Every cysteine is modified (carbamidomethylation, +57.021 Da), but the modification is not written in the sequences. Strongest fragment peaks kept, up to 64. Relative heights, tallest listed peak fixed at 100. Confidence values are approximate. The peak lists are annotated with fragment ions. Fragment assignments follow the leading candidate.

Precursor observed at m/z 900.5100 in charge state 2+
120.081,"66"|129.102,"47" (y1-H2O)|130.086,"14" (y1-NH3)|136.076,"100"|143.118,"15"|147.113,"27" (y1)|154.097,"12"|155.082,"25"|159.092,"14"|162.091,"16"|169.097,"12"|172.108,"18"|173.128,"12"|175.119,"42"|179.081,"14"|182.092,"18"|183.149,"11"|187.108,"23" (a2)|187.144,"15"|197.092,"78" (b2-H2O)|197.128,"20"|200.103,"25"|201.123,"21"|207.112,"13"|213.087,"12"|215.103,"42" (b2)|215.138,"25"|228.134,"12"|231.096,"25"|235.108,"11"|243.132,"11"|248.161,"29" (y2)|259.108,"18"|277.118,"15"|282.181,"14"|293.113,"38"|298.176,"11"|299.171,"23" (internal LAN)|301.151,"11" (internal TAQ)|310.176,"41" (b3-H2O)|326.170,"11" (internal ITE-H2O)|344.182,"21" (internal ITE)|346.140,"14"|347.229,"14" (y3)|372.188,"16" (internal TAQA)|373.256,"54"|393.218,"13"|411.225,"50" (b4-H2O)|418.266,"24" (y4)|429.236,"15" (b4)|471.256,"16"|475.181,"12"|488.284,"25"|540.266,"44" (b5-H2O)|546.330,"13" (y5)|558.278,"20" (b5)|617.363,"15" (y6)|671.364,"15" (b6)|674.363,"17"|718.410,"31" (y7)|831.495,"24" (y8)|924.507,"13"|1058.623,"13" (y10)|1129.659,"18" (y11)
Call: [Acetyl]-ATITELANLITAQAVTK
ID confidence: 90%
Alternative assignments: nothing close
Modifications: acetylation on the N-terminus
Formula: C79H138N20O27
Calculated mass: 1799.0040 Da
Share of listed intensity explained: 45%
Bonds covered: 13 of 16
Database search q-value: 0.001
Measured neutral mass: 1799.005 Da

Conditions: Derived from Treponema denticola ATCC 35405. Sample details: strain: ATCC 35405. Digest: trypsin. Measured on Q Exactive.